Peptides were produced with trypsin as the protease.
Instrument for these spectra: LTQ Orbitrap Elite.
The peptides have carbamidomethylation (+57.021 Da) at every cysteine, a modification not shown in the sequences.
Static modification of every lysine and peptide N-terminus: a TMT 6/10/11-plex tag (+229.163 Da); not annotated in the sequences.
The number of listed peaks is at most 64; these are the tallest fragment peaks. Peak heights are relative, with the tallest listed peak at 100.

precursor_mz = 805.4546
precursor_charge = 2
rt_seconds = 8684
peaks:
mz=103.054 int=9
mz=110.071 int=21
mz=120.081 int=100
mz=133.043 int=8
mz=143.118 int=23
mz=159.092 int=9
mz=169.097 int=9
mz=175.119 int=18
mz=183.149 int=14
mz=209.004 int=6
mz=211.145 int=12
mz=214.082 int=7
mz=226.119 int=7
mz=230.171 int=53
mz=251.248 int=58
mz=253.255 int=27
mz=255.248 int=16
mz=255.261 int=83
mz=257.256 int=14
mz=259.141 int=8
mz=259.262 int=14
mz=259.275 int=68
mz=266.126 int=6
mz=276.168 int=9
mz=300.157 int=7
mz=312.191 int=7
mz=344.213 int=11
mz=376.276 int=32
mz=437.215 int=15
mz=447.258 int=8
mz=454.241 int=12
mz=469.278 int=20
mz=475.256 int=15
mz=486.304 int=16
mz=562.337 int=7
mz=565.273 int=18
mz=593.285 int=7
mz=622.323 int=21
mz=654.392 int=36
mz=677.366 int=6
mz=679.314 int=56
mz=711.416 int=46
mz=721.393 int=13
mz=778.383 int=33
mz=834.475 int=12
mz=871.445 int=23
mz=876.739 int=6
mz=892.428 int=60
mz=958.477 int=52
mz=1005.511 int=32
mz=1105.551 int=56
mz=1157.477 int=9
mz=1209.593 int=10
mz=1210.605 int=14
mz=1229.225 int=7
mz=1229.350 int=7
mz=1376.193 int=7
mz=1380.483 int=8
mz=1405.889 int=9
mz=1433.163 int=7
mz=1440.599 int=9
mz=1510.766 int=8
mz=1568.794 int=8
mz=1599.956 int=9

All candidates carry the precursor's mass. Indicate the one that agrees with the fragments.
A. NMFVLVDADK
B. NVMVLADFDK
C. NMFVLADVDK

A, i.e. NMFVLVDADK.

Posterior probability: 0.99
Peak assignments: immonium F at 120.08, cleaved tag at 230.17, y1 at 376.28, b3 at 622.32, b2 at 475.26, b4 at 721.39, b5 at 834.48, b1 at 344.21, a2 at 447.26, y3 at 562.34, y4 at 677.37